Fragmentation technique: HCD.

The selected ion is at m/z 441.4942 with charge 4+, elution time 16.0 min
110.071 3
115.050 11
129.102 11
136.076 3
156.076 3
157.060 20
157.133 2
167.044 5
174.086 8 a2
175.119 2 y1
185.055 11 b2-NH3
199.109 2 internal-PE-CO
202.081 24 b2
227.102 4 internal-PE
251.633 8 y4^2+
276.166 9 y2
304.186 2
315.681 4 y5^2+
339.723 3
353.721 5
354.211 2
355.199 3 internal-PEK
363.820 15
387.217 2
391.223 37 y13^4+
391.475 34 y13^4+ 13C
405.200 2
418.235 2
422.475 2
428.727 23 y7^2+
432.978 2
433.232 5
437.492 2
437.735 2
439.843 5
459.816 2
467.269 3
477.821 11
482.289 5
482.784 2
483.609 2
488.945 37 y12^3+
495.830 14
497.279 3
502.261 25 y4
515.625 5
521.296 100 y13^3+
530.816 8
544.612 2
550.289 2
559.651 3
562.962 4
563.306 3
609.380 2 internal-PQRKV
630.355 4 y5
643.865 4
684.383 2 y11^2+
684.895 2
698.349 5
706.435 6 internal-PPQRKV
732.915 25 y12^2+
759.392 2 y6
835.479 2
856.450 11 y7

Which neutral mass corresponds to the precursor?
That works out to 1761.948 Da: (m/z − 1.00728) × 4.

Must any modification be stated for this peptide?
No, none to report.

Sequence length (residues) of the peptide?
15 residues in total.

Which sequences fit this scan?
SNPPQRKVPEKPETR, probability 0.99